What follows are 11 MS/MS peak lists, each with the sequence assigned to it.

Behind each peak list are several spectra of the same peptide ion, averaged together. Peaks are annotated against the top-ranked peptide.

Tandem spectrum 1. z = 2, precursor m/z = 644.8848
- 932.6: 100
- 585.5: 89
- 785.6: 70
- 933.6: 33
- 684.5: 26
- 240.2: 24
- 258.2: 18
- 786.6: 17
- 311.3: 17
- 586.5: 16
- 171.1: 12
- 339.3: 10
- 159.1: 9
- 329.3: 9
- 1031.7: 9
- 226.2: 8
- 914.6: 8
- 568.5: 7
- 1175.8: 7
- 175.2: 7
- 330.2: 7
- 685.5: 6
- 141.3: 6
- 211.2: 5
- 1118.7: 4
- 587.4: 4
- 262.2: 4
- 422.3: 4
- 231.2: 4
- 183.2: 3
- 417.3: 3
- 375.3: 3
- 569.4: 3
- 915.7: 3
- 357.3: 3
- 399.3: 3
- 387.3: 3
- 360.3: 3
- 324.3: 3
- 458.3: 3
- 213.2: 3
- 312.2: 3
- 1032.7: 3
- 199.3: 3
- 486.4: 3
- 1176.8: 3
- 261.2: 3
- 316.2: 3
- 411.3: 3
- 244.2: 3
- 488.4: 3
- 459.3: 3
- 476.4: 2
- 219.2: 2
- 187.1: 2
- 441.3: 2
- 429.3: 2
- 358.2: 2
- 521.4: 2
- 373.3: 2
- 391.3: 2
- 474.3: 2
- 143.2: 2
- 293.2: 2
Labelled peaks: y8 (932.6); y5 (585.5); y7 (785.6); y8 13C (933.6); y6 (684.5); b3-18 (240.2); b3 (258.2); y7 13C (786.6); y5 13C (586.5); b2 (171.1); b4-18 (339.3); a4 (329.3); y9 (1031.7); y5-17 (568.5); y11 (1175.8); y1 (175.2); y6 13C (685.5); y10 (1118.7); y2 (262.2); y3 (375.3); y5-17 13C (569.4); y9 13C (1032.7); b5-18 (486.4); y11 13C (1176.8); y2-18 (244.2); y4 (488.4); a5 (476.4); a2 (143.2)
Possible identities:
#1 LGSVFTVPIISR | firm
Cleavages seen: 11 of 11

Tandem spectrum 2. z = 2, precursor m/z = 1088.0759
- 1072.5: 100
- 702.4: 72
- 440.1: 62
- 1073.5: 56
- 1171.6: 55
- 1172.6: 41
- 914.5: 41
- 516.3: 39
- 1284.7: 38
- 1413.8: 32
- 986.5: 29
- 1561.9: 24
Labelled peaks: y10 (1072.5); y6 (702.4); b5-17 (440.1); y10 13C (1073.5); y11 (1171.6); y11 13C (1172.6); y8 (914.5); y5 (516.3); y12 (1284.7); y13 (1413.8); b10-18 (986.5)
Possible identities:
#1 QDAAAGTFELVSALVWQAVAK | good
Cleavages seen: 7 of 20

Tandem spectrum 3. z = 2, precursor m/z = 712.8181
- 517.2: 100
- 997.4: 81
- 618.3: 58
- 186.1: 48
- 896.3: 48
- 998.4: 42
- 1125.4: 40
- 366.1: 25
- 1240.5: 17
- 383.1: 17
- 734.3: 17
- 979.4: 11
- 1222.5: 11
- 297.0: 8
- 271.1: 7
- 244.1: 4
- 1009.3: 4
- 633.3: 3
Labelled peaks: y5 (517.2); y9 (997.4); y6 (618.3); b2 (186.1); y8 (896.3); y9 13C (998.4); y11 (1125.4); y9-18 (979.4); y12-17 (1222.5)
Possible identities:
#1 NANGATYDTPDSAK | good
Cleavages seen: 6 of 13

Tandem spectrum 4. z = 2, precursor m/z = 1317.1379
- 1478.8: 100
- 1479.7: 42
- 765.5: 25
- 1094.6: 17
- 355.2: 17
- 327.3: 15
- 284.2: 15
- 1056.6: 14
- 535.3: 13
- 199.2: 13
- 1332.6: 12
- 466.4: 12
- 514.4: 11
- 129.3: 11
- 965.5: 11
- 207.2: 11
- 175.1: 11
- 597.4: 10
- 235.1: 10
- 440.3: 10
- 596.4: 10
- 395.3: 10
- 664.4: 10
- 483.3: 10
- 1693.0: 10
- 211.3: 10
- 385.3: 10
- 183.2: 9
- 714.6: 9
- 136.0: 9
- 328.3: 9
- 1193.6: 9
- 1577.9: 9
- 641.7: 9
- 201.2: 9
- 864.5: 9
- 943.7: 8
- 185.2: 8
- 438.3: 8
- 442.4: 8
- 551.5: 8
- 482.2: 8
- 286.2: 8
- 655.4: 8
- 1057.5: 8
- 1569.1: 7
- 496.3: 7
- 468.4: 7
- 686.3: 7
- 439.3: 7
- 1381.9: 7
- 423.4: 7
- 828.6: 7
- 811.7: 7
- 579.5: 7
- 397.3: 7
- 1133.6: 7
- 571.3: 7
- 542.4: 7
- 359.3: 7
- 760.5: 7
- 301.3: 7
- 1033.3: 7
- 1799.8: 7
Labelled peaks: y13 (1478.8); y13 13C (1479.7); y6 (765.5); y9 (1094.6); b4 (355.2); a4 (327.3); b3 (284.2); b10 (1056.6); y4 (535.3); a2 (199.2); y8 (965.5); a5 (440.3); b6 (596.4); y5 (664.4); y15 (1693.0); y10 (1193.6); y14 (1577.9); y7 (864.5); a7 (655.4); b10 13C (1057.5); b5 (468.4); y12 (1381.9); b6-17 (579.5)
Possible identities:
#1 LLGALQSEEDVPGMVETVTEC[+57.0215]LDK | firm
Cleavages seen: 15 of 23

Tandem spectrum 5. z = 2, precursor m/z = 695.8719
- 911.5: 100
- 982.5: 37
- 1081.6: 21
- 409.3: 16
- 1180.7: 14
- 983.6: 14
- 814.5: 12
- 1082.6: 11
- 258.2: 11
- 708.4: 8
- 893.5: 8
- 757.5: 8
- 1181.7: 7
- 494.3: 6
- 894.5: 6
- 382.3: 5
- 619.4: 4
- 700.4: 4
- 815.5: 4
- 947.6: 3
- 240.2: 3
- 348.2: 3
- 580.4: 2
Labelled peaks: y8 (911.5); y9 (982.5); y10 (1081.6); b4 (409.3); y11 (1180.7); y7 (814.5); y10 13C (1082.6); y2-17 (258.2); y8-18 (893.5); y6 (757.5); y11 13C (1181.7); y5 (700.4); y7 13C (815.5)
Possible identities:
#1 PLVVAPGGFYDQK | firm
Cleavages seen: 7 of 12

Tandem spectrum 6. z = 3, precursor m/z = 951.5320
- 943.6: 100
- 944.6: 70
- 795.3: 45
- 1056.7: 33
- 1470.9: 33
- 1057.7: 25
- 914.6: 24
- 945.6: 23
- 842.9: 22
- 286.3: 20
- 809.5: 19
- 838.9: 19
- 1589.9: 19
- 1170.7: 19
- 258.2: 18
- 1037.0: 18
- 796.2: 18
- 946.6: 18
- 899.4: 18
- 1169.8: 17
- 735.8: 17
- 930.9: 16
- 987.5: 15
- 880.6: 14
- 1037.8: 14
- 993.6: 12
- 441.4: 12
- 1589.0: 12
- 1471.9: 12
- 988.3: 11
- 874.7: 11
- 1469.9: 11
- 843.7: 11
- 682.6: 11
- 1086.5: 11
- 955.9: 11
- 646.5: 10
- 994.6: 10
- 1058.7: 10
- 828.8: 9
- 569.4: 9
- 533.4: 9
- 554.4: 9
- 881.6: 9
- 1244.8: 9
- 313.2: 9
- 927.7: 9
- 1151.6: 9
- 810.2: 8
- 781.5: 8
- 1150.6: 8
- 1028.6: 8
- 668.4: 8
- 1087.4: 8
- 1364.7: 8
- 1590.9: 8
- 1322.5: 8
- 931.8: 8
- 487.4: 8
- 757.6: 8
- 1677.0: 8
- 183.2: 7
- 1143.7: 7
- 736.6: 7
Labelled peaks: y8 (943.6); y8 13C (944.6); y15^2 (795.3); y9 (1056.7); y9 13C (1057.7); b17^2 (842.9); y2-17 (286.3); y16^2 (838.9); y20^2 (1037.0); b18^2 (899.4); y10 (1169.8); y18^2 (930.9); y19^2 (987.5); b8 (880.6); b9 (993.6); y15 (1589.0); b6 or y12^2 (682.6); y21^2 (1086.5); b19^2 (955.9); b9 13C (994.6); b5 (554.4); b8 13C (881.6); y23^3 (810.2); b7 (781.5); y22^2 (1150.6); y4 (487.4); a2 (183.2); b15-18^2 (736.6)
Possible identities:
#1 LPSQQQVVLLASPGAGHLIPMVELAQR | good
Cleavages seen: 12 of 26

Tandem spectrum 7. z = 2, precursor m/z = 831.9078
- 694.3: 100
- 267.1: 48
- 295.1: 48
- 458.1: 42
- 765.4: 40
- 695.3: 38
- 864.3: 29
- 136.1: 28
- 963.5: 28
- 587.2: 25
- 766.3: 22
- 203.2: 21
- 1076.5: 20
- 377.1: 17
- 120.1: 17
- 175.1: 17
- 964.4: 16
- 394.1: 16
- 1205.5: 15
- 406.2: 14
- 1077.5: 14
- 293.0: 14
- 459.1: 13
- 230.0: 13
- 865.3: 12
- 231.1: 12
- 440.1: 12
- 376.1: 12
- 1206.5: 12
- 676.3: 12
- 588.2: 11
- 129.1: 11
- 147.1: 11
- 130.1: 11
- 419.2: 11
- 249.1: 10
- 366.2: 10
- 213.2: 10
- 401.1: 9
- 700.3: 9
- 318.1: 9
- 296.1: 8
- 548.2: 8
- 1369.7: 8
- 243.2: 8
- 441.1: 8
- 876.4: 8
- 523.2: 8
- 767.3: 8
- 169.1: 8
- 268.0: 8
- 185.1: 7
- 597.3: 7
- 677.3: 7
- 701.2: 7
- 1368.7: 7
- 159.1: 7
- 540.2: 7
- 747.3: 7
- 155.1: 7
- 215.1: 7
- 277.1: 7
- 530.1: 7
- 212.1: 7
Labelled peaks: y6 (694.3); a2 (267.1); b2 (295.1); b3 (458.1); y7 (765.4); y6 13C (695.3); y8 (864.3); Imm-Y (136.1); y9 (963.5); b4 (587.2); y7 13C (766.3); y10 (1076.5); y3 (377.1); y9 13C (964.4); y11 (1205.5); y10 13C (1077.5); b3 13C (459.1); y8 13C (865.3); b3-18 (440.1); y11 13C (1206.5); y6-18 (676.3); b4 13C (588.2); y1-18 (129.1); y1 (147.1); b5 (700.3); b12-18 (1369.7); y4-17 (523.2); y5 (597.3); y12 (1368.7); y4 (540.2); y7-18 (747.3); b2-18 (277.1)
Possible identities:
#1 M[+15.9949]FYEIVVAPGYTEK | firm
Cleavages seen: 11 of 13

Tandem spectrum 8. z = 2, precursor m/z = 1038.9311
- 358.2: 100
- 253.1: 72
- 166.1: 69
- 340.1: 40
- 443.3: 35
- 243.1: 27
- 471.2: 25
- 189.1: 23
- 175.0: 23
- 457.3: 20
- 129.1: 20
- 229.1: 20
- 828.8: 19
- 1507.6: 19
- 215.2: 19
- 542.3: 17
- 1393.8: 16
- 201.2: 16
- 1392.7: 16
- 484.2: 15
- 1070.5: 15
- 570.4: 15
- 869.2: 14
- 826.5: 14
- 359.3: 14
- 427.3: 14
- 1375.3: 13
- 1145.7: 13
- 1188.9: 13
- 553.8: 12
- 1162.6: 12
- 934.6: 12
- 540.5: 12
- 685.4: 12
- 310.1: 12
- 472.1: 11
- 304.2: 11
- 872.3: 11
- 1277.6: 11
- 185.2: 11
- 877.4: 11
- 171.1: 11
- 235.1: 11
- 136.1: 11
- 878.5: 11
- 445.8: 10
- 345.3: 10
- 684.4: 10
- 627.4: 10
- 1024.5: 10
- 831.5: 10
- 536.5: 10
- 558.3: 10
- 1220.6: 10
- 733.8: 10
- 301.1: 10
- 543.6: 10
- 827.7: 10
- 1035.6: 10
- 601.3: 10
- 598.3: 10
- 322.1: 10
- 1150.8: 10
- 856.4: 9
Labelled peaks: b3 (358.2); y2 (253.1); y1 (166.1); y3 (340.1); a4 (443.3); b2 (243.1); b4 (471.2); y14 (1507.6); a2 (215.2); a5 (542.3); b12 13C (1393.8); b12 (1392.7); y5 (484.2); b5 (570.4); b3 13C (359.3); y4 (427.3); b10 (1162.6); b6 (685.4); b11 (1277.6); y2-18 (235.1); Imm-Y (136.1); y6 (598.3); y3-18 (322.1)
Possible identities:
#1 LEDLVDADKYDDSNGSSSM[+15.9949] | firm
Cleavages seen: 14 of 18

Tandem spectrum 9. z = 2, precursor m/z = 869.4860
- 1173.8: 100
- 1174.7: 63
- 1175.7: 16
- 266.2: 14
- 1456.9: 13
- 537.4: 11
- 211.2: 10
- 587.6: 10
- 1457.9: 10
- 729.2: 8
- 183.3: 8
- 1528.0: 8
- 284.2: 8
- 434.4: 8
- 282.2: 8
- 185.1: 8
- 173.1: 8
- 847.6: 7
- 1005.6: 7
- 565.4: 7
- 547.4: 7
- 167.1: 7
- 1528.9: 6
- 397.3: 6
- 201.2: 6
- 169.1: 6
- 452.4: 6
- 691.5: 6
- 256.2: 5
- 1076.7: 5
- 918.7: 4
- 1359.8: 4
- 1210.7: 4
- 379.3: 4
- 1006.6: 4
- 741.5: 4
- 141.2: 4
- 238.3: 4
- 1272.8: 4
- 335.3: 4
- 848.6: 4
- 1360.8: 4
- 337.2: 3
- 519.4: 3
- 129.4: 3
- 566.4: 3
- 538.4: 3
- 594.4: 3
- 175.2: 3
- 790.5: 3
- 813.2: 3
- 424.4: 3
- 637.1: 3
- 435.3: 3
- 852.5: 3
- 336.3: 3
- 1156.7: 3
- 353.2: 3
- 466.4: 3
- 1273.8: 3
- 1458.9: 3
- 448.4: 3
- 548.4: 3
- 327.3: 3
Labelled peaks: y12 (1173.8); y12 13C (1174.7); y4-18^2 (266.2); y15 (1456.9); a6 (537.4); b2 (211.2); y12^2 (587.6); y15 13C (1457.9); y15^2 (729.2); a2 (183.3); y16 (1528.0); b3 (282.2); y8 (847.6); y10 (1005.6); b6 (565.4); b6-18 (547.4); y16 13C (1528.9); y6 (691.5); y11 (1076.7); y9 (918.7); y14 (1359.8); b4 (379.3); y10 13C (1006.6); y13 (1272.8); y8 13C (848.6); y14 13C (1360.8); b6 13C (566.4); y1 (175.2); y7 (790.5); y13^2 (637.1); y3 (435.3); y12-17 (1156.7); b5 (466.4); y13 13C (1273.8); b5-18 (448.4)
Possible identities:
#1 LPAPSVPASAGVAANLFR | firm
Cleavages seen: 13 of 17

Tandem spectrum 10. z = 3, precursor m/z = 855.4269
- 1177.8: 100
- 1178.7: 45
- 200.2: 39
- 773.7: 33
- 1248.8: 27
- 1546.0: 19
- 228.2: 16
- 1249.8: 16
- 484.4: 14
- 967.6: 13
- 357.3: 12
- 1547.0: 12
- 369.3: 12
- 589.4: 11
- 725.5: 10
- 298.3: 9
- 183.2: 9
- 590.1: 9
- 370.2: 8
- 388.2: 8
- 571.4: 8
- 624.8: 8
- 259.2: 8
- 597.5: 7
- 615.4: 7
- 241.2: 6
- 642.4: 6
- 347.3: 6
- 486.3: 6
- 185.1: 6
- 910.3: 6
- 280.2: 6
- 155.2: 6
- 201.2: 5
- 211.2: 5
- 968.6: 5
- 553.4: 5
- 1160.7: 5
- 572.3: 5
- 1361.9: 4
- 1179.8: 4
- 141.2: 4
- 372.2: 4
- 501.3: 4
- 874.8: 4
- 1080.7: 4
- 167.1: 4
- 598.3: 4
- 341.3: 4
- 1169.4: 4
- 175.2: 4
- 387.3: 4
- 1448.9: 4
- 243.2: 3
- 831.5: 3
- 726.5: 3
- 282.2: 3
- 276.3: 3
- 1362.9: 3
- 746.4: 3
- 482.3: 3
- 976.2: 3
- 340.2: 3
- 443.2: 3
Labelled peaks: y10 (1177.8); y10 13C (1178.7); a2 (200.2); y14^2 (773.7); y11 (1248.8); y14 (1546.0); b2 (228.2); y11 13C (1249.8); y4 (484.4); y8 (967.6); b3 (357.3); y14 13C (1547.0); y10^2 (589.4); y6 (725.5); y2-17 (259.2); y5 (597.5); b5 (615.4); y3 (347.3); b4 (486.3); y17^2 (910.3); b2-17 (211.2); y8 13C (968.6); y12 (1361.9); y16^2 (874.8); y9 (1080.7); y21^2 (1169.4); y1 (175.2); y13 (1448.9); y6 13C (726.5); y2 (276.3); y12 13C (1362.9); b6 (746.4); b3-17 (340.2)
Possible identities:
#1 NIEEEMASDPSLAPILEQLHATR | firm
Cleavages seen: 19 of 22

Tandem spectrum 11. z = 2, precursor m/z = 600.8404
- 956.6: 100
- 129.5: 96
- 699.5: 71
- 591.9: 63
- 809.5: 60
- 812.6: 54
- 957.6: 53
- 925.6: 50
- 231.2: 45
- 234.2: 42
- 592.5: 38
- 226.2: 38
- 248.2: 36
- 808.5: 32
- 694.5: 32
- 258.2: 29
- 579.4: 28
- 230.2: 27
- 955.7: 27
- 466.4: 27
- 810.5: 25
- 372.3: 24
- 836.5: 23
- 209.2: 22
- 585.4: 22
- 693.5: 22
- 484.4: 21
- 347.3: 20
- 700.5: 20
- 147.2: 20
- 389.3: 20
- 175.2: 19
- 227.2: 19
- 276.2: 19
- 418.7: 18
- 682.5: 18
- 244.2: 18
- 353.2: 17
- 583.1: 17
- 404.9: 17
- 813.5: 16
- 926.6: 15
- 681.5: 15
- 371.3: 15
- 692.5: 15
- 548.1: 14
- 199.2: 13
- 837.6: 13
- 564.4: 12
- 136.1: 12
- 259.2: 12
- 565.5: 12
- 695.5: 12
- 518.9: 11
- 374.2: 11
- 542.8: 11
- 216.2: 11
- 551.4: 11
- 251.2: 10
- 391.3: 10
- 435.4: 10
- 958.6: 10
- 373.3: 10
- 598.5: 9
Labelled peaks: y6 (699.5); parent-18^2 (591.9); y7 (812.6); y8 (925.6); y2 (234.2); a2 (248.2); b2-18 (258.2); y4-18 (466.4); b3-17 (372.3); b7-18 (836.5); y5 (585.4); y4 or b4-18 (484.4); y3 (347.3); y1 (147.2); b3 (389.3); b2 (276.2); y6-17 (682.5); y7 13C (813.5); y8 13C (926.6); b3-18 (371.3); b7-18 13C (837.6); y2-18 (216.2); b5-18 (598.5)
Possible identities:
#1 QFLLNTHISK | firm
Cleavages seen: 7 of 9

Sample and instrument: Source species: Zea mays. Fragmentation mode: HCD. Fragment tolerance: 0.5 m/z.